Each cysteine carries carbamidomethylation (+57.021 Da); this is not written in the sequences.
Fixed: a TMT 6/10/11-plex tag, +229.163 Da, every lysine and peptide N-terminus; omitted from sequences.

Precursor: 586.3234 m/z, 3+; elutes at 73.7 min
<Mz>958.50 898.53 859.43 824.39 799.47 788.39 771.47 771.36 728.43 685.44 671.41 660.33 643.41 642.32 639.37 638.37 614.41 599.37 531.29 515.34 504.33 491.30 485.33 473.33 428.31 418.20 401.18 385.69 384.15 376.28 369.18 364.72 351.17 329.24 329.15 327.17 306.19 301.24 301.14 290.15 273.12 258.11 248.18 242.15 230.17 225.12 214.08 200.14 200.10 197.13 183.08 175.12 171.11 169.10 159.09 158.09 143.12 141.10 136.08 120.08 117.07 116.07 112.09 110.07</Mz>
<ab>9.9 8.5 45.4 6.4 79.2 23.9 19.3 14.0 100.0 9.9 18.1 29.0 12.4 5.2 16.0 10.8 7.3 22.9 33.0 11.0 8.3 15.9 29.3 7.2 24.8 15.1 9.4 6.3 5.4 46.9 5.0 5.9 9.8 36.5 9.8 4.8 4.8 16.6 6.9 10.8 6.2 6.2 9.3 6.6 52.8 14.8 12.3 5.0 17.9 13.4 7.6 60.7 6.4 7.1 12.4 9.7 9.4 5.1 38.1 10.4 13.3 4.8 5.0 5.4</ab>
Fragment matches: {"175.12": "y1", "290.15": "y2", "418.20": "y3", "531.29": "y4", "660.33": "y5", "788.39": "y6", "859.43": "y7", "958.50": "y8", "329.24": "b1", "428.31": "b2", "485.33": "b3", "671.41": "b4", "728.43": "b5", "799.47": "b6", "898.53": "b7", "158.09": "y1-NH3", "273.12": "y2-NH3", "401.18": "y3-NH3", "642.32": "y5-H2O", "771.36": "y6-NH3", "385.69": "y6-H2O^2", "301.24": "a1", "643.41": "a4", "771.47": "a6", "143.12": "int AV-CO", "171.11": "int AV", "200.10": "int AQ", "242.15": "int LQ", "258.11": "int QE", "329.15": "int AQE", "112.09": "imm(R-NH3)", "159.09": "imm(W)", "230.17": "tag ion"}
What it could be: {"VVGWGAVAQELQDR": 0.99}
Modifications: only the fixed ones | Molecular formula: C75[13C]4H126N21[15N]O23 | Calculated mass: 1755.9471 Da | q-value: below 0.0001 | Protein: Single-stranded DNA-binding protein (Synpcc7942_0079, Q31S58) | Species: Synechococcus elongatus | Precursor neutral mass: 1755.948 Da | Order not shown by the fragments: none

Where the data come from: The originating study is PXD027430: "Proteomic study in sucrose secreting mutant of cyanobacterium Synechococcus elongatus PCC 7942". Organism: Synechococcus elongatus PCC 7942 = FACHB-805. Peptides were generated by digestion with trypsin. Instrument = Q Exactive HF.